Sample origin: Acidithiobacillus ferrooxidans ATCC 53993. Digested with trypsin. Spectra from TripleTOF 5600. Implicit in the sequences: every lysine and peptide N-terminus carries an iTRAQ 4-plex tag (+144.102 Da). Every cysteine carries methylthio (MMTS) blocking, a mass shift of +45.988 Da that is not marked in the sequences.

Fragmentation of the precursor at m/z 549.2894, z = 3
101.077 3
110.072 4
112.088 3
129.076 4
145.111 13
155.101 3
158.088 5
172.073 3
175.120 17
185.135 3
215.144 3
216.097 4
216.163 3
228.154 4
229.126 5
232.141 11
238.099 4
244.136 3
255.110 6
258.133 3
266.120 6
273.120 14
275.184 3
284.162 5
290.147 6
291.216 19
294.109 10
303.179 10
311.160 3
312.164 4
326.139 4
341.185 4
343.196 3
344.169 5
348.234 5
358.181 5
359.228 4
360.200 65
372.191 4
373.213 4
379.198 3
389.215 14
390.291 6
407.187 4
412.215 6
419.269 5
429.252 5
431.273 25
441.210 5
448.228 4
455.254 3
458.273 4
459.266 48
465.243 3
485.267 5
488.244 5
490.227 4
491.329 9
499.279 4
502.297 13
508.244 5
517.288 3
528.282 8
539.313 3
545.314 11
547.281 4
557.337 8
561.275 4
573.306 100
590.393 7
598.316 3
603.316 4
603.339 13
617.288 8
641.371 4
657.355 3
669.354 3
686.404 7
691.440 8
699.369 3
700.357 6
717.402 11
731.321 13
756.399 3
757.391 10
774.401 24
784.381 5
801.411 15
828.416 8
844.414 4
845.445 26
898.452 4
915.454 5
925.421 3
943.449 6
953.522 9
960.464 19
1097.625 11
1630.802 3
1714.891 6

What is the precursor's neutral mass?
1644.846 Da, obtained as 3 × (m/z − 1.00728).

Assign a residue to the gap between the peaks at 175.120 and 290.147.
The gap comes to 115.027. The residue that fits is aspartate (D), residue mass 115.027.

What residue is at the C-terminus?
It is arginine (R).

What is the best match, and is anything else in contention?
SAGVNIDAGNTLVDR, very high, 99%

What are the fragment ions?
R-17 immonium 112.088
tag ion 145.111
GN internal 172.073
y1 175.120
NT internal 216.097
b1 232.141
y2-17 273.120
a2 275.184
y2 290.147
b2 303.179
b3 360.200
y3-17 372.191
y7-17(2+) 379.198
y3 389.215
a4 431.273
b4 459.266
y4-17 485.267
y4 502.297
y10-18(2+) 528.282
a5 545.314
b5 573.306
y5 603.339
b6 686.404
y6-18 699.369
y6-17 700.357
y6 717.402
y7-18 756.399
y7-17 757.391
y7 774.401
b7-17 784.381
b7 801.411
y8-17 828.416
y8 845.445
y9-17 943.449
y9 960.464

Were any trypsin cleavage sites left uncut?
None were missed.

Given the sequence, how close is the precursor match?
The mass error is -5.4 ppm, as the calculated m/z is 549.2924.

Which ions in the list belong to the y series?
y1, y2, y3, y4, y5, y6, y7, y8 and y9.